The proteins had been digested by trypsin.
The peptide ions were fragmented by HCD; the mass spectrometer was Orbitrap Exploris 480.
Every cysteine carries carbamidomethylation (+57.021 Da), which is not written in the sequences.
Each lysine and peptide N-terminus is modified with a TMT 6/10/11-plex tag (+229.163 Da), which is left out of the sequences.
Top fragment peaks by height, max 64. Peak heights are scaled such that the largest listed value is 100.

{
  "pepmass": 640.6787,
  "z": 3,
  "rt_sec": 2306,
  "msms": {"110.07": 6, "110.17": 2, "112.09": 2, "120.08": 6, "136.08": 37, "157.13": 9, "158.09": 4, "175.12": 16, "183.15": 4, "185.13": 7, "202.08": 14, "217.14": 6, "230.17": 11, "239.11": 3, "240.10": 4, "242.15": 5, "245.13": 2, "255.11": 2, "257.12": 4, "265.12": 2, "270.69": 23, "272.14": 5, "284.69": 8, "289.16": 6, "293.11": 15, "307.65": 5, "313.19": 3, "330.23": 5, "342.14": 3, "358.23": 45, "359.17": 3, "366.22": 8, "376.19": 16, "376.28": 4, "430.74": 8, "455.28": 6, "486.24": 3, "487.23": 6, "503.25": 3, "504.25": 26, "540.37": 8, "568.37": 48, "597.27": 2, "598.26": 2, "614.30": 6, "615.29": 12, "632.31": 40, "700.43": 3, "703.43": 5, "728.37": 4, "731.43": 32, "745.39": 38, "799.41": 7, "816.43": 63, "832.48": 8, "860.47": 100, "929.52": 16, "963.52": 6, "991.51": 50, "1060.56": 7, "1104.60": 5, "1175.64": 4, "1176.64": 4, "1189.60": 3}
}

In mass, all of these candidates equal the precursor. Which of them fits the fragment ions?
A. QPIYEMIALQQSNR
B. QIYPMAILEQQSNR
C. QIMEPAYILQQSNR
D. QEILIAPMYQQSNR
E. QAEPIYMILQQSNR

Answer: A

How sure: 0.99
Peak identities: immonium R-NH3 at 112.09; immonium Y at 136.08; IA-CO internal at 157.13; y1-NH3 at 158.09; y1 at 175.12; IA internal at 185.13; MI-CO internal at 217.14; whole tag at 230.17; LQ internal at 242.15; MI internal at 245.13; QQ internal at 257.12; YE-CO internal at 265.12; y2-NH3 at 272.14; y2 at 289.16; YE internal at 293.11; y5-H2O^2+ at 307.65; ALQ internal at 313.19; a1 at 330.23; b1 at 358.23; y3-NH3 at 359.17; y3 at 376.19; b2 at 455.28; y4-H2O at 486.24; y4-NH3 at 487.23; PIYE internal at 503.25; y4 at 504.25; a3 at 540.37; b3 at 568.37; y5-H2O at 614.30; y5-NH3 at 615.29; y5 at 632.31; a4 at 703.43; y6-NH3 at 728.37; b4 at 731.43; y6 at 745.39; y7-NH3 at 799.41; y7 at 816.43; a5 at 832.48; b5 at 860.47; y8 at 929.52; a6 at 963.52; b6 at 991.51; y9 at 1060.56; b7 at 1104.60; b8 at 1175.64; b8 13C at 1176.64; y10 at 1189.60